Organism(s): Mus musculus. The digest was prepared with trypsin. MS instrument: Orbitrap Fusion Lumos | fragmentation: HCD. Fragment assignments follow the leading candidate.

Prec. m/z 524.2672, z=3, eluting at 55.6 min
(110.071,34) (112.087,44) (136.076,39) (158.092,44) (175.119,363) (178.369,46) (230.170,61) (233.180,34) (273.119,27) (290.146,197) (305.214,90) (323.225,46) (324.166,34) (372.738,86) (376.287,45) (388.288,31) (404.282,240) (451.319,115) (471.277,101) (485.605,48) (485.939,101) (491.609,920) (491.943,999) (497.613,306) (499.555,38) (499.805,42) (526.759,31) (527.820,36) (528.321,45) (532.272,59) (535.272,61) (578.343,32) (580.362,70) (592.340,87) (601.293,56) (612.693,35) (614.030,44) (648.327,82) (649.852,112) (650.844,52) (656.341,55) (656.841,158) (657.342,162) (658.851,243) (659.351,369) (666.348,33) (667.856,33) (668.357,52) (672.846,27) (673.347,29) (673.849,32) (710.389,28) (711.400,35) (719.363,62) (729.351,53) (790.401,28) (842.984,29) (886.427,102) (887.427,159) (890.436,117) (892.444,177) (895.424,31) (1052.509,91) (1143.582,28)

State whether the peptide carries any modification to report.
Yes, the peptide has a TMTpro tag on the N-terminus and phosphorylation on S6.

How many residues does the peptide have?
Number of residues: 10.

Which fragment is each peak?
y1+ +R	175.119
y2+ +D	290.146
y4+ +LE	532.272
b1+ +[TMTpro]-V	404.282
b4++ +PSR	372.738
y1-NH3+	158.092
y2-NH3+	273.119
y5-H3PO4+	601.293
y6-H3PO4+	729.351
y9-H3PO4++	535.272
b6-H3PO4++	471.277
b7-H3PO4++	527.820
b8-H3PO4++	592.340
b9-H3PO4++	649.852
a1+	376.287
prec-H3PO4+++	491.609
Imm-R-NH3	112.087
cleaved tag	305.214
prec-H3PO4+++ M+1	491.943
b7-H3PO4++ M+1	528.321

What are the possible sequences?
[TMTpro]-VPSRQS[Phospho]LEDR
Certainty: confident, 98%

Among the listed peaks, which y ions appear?
y1, y2 and y4.

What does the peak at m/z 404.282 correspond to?
The peak at m/z 404.282 comes from b1+, that is, the first residue (V), charge 1+.